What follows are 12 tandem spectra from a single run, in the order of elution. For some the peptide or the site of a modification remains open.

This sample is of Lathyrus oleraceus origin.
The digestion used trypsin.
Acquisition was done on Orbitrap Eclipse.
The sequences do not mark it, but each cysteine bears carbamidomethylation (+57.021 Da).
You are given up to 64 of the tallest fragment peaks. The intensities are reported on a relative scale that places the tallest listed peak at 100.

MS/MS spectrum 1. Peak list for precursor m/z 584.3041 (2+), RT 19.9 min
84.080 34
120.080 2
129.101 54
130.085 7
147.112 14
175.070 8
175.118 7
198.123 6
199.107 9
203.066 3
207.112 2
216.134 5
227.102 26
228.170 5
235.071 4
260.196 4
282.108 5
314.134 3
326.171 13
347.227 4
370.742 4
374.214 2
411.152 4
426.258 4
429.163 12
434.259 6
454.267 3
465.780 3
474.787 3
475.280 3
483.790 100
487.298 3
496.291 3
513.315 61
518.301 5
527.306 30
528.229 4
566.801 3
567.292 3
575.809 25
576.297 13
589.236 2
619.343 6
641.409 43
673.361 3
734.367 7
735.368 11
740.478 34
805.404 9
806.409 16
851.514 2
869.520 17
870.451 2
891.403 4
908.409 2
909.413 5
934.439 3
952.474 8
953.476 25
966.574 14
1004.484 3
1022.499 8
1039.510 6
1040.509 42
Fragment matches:
84.08 → Imm-K-NH3
120.08 → Imm-F
129.10 → y1-H2O
130.09 → y1-NH3
147.11 → y1
198.12 → b2-H2O
199.11 → b2-NH3
216.13 → b2
260.20 → y2
347.23 → y3
434.26 → y4
619.34 → y6
734.37 → y7
805.40 → y8
908.41 → b9
952.47 → y9
1039.51 → y10
Call: KSFADNASSLK
Match confidence: highly likely, 90%

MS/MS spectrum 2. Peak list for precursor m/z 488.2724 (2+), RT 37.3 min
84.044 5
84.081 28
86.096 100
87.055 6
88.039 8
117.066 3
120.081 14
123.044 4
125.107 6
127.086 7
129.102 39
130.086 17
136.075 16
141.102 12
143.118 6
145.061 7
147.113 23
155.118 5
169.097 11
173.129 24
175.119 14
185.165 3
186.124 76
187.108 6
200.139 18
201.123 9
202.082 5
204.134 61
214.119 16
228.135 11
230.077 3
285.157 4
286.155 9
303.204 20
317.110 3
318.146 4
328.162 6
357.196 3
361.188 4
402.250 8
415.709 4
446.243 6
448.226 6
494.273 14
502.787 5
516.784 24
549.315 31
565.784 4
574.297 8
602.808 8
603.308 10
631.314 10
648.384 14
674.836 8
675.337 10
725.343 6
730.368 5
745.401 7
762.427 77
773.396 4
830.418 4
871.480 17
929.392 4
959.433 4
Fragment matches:
84.04 → Imm-Q-NH3
87.06 → a1
120.08 → Imm-F
175.12 → y1
186.12 → a2
214.12 → b2
286.16 → y2-NH3
328.16 → b3
361.19 → int NVF
402.25 → y3
549.32 → y4
574.30 → b5
648.38 → y5
745.40 → y6-NH3
762.43 → y6
Call: NVNVFVQR
Match confidence: almost certain, 99%

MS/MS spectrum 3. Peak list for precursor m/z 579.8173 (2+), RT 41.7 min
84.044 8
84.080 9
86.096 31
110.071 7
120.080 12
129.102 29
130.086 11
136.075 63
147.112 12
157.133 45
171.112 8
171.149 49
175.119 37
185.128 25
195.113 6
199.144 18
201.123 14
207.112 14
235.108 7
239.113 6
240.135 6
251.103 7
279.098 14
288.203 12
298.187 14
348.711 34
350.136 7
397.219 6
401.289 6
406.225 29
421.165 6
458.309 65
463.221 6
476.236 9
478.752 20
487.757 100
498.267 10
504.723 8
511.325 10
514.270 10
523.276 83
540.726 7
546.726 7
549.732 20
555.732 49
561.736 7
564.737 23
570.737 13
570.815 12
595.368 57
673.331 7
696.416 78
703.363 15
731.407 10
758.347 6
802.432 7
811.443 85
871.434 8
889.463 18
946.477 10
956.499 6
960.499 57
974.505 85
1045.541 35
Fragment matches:
86.10 → Imm-L/I
110.07 → Imm-H
136.08 → Imm-Y
157.13 → a2
171.11 → int GI
175.12 → y1
185.13 → b2
207.11 → int AY-CO
235.11 → int AY
239.11 → int TH
251.10 → int YD-CO
279.10 → int YD
288.20 → y2
298.19 → y5++
348.71 → y6++
350.14 → int AYD
397.22 → y7-H2O++
401.29 → y3
406.23 → y7++
458.31 → y4
463.22 → b4
478.75 → y8-H2O++
487.76 → y8++
514.27 → y9-H2O++
523.28 → y9++
570.82 → precursor-H2O++
595.37 → y5
696.42 → y6
758.35 → b7
811.44 → y7
871.43 → b8
956.50 → y8-H2O
974.51 → y8
1045.54 → y9
Call: LAYDTHGIIR
Match confidence: almost certain, 99%

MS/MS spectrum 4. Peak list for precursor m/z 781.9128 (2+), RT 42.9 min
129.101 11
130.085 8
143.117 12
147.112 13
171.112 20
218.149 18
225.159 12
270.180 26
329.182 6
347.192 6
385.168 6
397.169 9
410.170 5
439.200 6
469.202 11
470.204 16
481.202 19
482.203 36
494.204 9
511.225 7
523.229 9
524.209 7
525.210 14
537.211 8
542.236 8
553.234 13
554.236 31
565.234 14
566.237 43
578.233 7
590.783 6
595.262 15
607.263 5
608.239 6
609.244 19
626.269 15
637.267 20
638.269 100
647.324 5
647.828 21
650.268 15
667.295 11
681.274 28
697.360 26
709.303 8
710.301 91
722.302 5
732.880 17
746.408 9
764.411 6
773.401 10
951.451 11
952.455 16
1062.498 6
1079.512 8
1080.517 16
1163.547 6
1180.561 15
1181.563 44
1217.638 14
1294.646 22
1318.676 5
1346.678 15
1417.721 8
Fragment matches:
129.10 → y1-H2O
130.09 → y1-NH3
143.12 → a2
147.11 → y1
171.11 → b2
218.15 → y2
270.18 → b3
329.18 → y3-H2O
347.19 → y3
439.20 → y7-NH3++
590.78 → y10++
647.32 → y11++
773.40 → precursor-NH3++
951.45 → y8
1079.51 → y9
1180.56 → y10
Call: VAVLTQGERFDEAK
Match confidence: almost certain, 99%

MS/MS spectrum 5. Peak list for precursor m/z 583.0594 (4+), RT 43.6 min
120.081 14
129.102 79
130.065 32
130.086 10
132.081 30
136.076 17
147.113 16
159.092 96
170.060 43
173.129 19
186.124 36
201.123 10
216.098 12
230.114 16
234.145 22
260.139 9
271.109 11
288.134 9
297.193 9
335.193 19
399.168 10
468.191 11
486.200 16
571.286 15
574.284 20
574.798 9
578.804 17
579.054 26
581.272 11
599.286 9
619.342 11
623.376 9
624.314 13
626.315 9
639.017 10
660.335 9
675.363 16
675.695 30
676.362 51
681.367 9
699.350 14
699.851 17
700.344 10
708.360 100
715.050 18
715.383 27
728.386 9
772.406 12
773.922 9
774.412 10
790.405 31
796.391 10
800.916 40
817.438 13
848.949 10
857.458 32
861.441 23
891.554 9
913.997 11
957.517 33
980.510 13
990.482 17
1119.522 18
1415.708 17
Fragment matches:
129.10 → y1-H2O
130.09 → y1-NH3
147.11 → y1
159.09 → Imm-W
173.13 → int SL-CO
186.12 → int GK
201.12 → int SL
216.10 → int QS
230.11 → int TQ
234.15 → y2
260.14 → a2
288.13 → b2
297.19 → int KPA
335.19 → y3
399.17 → b3-NH3
486.20 → b4-NH3
578.80 → precursor-NH3++++
579.05 → precursor-NH3++++ M+1
599.29 → b5-NH3
619.34 → y6
624.31 → y12++
626.32 → int PAKEEA
676.36 → y7
681.37 → y20+++
699.35 → y14-H2O++
699.85 → y14-NH3++
708.36 → y14++
715.05 → y21+++
715.38 → y21+++ M+1
772.41 → y15++
790.41 → y8
800.92 → y16++
848.95 → y17-NH3++
857.46 → y17++
861.44 → y9
914.00 → y18++
957.52 → y19++
990.48 → y10
1119.52 → y11
1415.71 → y14
Call: WTQSLLGKPAKEEANGGNLTSK
Match confidence: almost certain, 99%

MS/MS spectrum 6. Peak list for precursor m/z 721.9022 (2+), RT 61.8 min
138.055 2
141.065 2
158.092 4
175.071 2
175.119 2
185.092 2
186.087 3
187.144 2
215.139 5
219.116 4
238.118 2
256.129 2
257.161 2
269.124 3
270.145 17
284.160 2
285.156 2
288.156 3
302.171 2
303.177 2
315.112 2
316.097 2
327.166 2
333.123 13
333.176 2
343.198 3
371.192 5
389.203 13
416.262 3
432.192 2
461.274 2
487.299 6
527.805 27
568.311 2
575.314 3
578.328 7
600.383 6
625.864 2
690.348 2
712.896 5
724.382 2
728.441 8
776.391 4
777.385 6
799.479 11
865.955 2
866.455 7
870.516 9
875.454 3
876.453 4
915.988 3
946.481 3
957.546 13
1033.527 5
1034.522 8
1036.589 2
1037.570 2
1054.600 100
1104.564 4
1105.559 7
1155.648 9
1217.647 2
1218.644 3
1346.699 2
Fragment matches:
158.09 → y1-NH3
175.07 → b2
175.12 → y1
185.09 → int PS
187.14 → int LT-CO
215.14 → int LT
238.12 → int PSA-H2O
256.13 → int PSA
270.15 → b3-H2O
284.16 → int SLT-H2O
288.16 → b3
302.17 → int SLT
303.18 → y2
327.17 → int PSAA
371.19 → b4-H2O
389.20 → b4
416.26 → y3
487.30 → y4
527.81 → y10++
568.31 → int PSAAQL
578.33 → y11++
600.38 → y5
625.86 → y12-H2O++
712.90 → precursor-H2O++
728.44 → y6
799.48 → y7
870.52 → y8
957.55 → y9
1036.59 → y10-H2O
1037.57 → y10-NH3
1054.60 → y10
1155.65 → y11
Call: SSLTPSAAQLALQR
Match confidence: almost certain, 99%
Apparently also in the isolation window: NAM[+15.9949]VGGAVTGALASAVSNNKADK (3+), giving b2 186.09, b3 333.12, y3 333.18, b4 432.19, y4 461.27, y5 575.31, y7 776.39, y8 875.45, y10 1033.53, y11 1104.56, y12 1217.65

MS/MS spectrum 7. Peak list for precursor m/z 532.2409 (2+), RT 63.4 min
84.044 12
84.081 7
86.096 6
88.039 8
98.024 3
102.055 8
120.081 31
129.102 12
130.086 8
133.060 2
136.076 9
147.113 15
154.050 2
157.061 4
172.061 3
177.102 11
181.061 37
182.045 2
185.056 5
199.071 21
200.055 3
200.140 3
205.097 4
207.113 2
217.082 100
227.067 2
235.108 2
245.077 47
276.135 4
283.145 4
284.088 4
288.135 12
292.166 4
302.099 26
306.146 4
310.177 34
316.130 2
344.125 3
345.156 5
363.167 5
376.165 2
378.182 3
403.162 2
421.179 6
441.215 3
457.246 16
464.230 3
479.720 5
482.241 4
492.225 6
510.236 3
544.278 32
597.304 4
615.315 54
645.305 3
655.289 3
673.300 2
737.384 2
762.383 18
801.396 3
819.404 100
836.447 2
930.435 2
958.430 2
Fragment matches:
84.04 → Imm-E-H2O
84.08 → Imm-K-NH3
88.04 → a1
102.06 → Imm-E
120.08 → Imm-F
129.10 → y1-H2O
130.09 → y1-NH3
136.08 → Imm-Y
147.11 → y1
177.10 → int GF-CO
205.10 → int GF
207.11 → int SF-CO
217.08 → a2
227.07 → b2-H2O
235.11 → int SF
245.08 → b2
276.14 → int GFA
284.09 → b3-H2O
288.14 → int FAS-H2O
292.17 → y2-H2O
302.10 → b3
306.15 → int FAS
310.18 → y2
363.17 → int GFAS
457.25 → y3
544.28 → y4
597.30 → y5-H2O
615.32 → y5
762.38 → y6
801.40 → y7-H2O
819.40 → y7
930.44 → y8-H2O
Call: DEGFASFYK
Match confidence: almost certain, 99%

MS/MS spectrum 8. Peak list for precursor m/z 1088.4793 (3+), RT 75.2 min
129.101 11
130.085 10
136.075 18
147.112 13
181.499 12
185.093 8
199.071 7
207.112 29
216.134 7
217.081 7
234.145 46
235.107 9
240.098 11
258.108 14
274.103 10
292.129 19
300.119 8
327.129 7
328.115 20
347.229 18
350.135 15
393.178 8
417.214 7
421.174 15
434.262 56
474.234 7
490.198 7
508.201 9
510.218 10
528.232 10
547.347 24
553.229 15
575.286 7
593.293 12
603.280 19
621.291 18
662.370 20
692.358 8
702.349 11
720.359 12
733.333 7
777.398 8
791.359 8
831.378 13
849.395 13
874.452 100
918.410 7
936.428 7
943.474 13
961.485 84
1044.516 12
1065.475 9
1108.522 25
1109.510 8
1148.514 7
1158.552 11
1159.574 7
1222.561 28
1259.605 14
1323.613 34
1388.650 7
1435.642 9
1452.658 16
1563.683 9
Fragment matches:
129.10 → y1-H2O
130.09 → y1-NH3
136.08 → Imm-Y
147.11 → y1
185.09 → int SP
199.07 → int ES-H2O
207.11 → a2
216.13 → y2-H2O
217.08 → int ES
234.15 → y2
235.11 → b2
240.10 → int EQ-H2O
258.11 → int EQ
274.10 → int GES
292.13 → b3
300.12 → int SPD
328.12 → int PDD
347.23 → y3
350.14 → int YGE
393.18 → a4
421.17 → b4
434.26 → y4
490.20 → b5-H2O
508.20 → b5
528.23 → int PDDLS
547.35 → y5
593.29 → a6
603.28 → b6-H2O
621.29 → b6
662.37 → y6
692.36 → a7
702.35 → b7-H2O
720.36 → b7
777.40 → y7
831.38 → b8-H2O
849.40 → b8
874.45 → y8
918.41 → b9-H2O
936.43 → b9
943.47 → y9-H2O
961.49 → y9
1044.52 → y10-CH4SO
1065.48 → b10
1108.52 → y10
1148.51 → b11-H2O
1222.56 → y11
1259.61 → y12-CH4SO
1323.61 → y12
1388.65 → y13-CH4SO
1435.64 → y13-NH3
1452.66 → y13
1563.68 → y14-NH3
Call: AYGESIVESETTESAEQETNM[+15.9949]SPDDLSLSK
Match confidence: almost certain, 99%

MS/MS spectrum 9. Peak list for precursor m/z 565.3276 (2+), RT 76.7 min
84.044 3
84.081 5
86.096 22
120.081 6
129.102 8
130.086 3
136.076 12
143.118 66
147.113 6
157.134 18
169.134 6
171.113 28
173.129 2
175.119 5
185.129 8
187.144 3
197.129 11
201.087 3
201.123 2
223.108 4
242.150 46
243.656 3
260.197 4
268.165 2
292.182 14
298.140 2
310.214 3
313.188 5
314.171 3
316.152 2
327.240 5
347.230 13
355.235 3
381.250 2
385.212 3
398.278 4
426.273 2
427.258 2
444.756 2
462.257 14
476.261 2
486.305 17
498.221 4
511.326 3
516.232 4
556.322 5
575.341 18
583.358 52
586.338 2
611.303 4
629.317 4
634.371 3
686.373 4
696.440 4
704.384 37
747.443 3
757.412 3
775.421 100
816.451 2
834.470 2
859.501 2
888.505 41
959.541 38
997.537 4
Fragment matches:
84.04 → Imm-E-H2O
84.08 → Imm-K-NH3
86.10 → Imm-L/I
129.10 → y1-H2O
130.09 → y1-NH3
143.12 → a2
147.11 → y1
157.13 → int LA-CO
171.11 → b2
173.13 → int SL-CO
185.13 → int LA
201.09 → int AE
201.12 → int SL
242.15 → b3
260.20 → y2
298.14 → int IDS-H2O
314.17 → int LAE
316.15 → int IDS
327.24 → a4
347.23 → y3
355.24 → b4
385.21 → int ALAE
398.28 → a5
426.27 → b5
427.26 → int LAEI
444.76 → y8++
462.26 → y4
556.32 → precursor-H2O++
575.34 → y5
686.37 → y6-H2O
704.38 → y6
757.41 → y7-H2O
775.42 → y7
888.51 → y8
959.54 → y9
Call: GLALAEIDSLK
Match confidence: almost certain, 99%

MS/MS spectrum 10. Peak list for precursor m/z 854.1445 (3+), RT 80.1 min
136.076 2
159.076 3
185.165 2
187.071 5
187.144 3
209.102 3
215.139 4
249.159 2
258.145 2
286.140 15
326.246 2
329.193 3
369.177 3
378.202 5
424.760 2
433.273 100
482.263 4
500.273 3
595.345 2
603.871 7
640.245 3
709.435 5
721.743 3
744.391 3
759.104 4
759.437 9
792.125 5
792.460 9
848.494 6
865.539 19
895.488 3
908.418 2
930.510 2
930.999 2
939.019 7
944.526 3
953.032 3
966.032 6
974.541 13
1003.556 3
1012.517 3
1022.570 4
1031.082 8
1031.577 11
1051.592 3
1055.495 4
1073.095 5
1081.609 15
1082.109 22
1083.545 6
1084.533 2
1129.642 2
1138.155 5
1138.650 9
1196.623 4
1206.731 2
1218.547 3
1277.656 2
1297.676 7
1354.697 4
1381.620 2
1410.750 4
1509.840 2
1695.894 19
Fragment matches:
159.08 → a2
187.07 → b2
187.14 → int IT-CO
215.14 → int IT
258.15 → a3
286.14 → b3
329.19 → y3
424.76 → y8-NH3++
433.27 → y8++
482.26 → b5-H2O
500.27 → b5
595.35 → b6-H2O
603.87 → y11++
759.10 → y21+++
759.44 → y21+++ M+1
792.13 → y22+++
792.46 → y22+++ M+1
865.54 → y8
930.51 → y17-NH3++
939.02 → y17++
966.03 → y18-NH3++
974.54 → y18++
1022.57 → y19-NH3++
1031.08 → y19++
1031.58 → y19++ M+1
1073.10 → y20-NH3++
1081.61 → y20++
1082.11 → y20++ M+1
1129.64 → y21-NH3++
1138.16 → y21++
1138.65 → y21++ M+1
1206.73 → y11
1354.70 → b13
1695.89 → b16
Call: GEVITIASTNRPDILDPALVRPGR
Match confidence: highly likely, 90%

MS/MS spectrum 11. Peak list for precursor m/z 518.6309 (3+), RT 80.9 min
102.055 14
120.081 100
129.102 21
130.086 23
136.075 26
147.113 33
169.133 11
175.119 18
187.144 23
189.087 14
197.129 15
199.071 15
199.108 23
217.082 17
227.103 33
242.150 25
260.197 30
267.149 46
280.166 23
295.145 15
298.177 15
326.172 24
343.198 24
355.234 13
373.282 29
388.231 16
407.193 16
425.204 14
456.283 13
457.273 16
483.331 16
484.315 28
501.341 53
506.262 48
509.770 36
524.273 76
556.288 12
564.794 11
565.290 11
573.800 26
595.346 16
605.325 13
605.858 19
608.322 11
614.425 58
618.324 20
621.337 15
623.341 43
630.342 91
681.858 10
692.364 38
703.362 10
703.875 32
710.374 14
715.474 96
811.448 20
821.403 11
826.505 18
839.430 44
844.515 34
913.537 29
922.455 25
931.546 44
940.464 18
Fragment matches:
102.06 → Imm-E
129.10 → y1-H2O
130.09 → y1-NH3
147.11 → y1
169.13 → a2
187.14 → y3++
189.09 → int SE-CO
197.13 → b2
199.07 → int SE-H2O
199.11 → int PT
217.08 → int SE
227.10 → int PE
242.15 → int IQ
260.20 → y2
298.18 → a3
326.17 → b3
343.20 → int TIQ
355.23 → int IQI
373.28 → y3
425.20 → int PEPT
456.28 → int TIQI
457.27 → y8-H2O++
483.33 → y4-H2O
484.32 → y4-NH3
501.34 → y4
506.26 → b5-H2O
524.27 → b5
595.35 → a6
605.33 → b6-H2O
605.86 → y11-H2O++
614.43 → y5
623.34 → b6
692.36 → b7-H2O
710.37 → b7
715.47 → y6
821.40 → b8-H2O
826.51 → y7-H2O
844.52 → y7
913.54 → y8-H2O
922.46 → b9-H2O
931.55 → y8
940.46 → b9
Call: VPEPTVSETIQILK
Match confidence: more likely than not, 65%
Alternatives: PVEPTVSETIQILK [less likely, 35%]
These differ by one swap of neighbours.

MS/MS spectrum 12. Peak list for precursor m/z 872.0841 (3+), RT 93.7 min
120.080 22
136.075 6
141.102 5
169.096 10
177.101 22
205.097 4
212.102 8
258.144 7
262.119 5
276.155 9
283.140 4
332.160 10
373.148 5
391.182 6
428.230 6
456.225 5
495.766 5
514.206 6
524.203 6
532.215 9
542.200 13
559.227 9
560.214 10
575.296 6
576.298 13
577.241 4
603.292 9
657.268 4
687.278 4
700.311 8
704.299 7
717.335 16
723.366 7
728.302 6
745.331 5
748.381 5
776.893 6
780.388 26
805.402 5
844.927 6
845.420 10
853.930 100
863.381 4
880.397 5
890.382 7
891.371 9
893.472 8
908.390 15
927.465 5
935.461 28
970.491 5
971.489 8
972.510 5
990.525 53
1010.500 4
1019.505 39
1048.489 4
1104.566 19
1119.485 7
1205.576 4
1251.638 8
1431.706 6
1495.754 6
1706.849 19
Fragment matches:
120.08 → Imm-F
136.08 → Imm-Y
141.10 → int PA-CO
169.10 → int PA
177.10 → a2
205.10 → b2
212.10 → int NP
258.14 → y2-H2O
262.12 → b3
276.16 → y2
283.14 → int NPA
332.16 → int PAY
391.18 → y3
456.23 → int PGGPF
495.77 → y9++
559.23 → b7-H2O
560.21 → b7-NH3
576.30 → y5
577.24 → b7
603.29 → int PFFNP
657.27 → b8-NH3
717.34 → a9
723.37 → y6
728.30 → b9-NH3
745.33 → b9
748.38 → y13++
776.89 → y14++
780.39 → y7
805.40 → y15++
844.93 → y16-H2O++
845.42 → y16-NH3++
853.93 → y16++
880.40 → a10
890.38 → b10-H2O
891.37 → b10-NH3
893.47 → y8
908.39 → b10
935.46 → y17++
972.51 → y9-H2O
990.53 → y9
1010.50 → y19-H2O++
1019.51 → y19++
1104.57 → y10
1119.49 → b13
1205.58 → y24++
1251.64 → y11
1495.75 → y13
1706.85 → y16
Call: GFGGSGNPAYPGGPFFNPLGFGKDEK
Match confidence: almost certain, 99%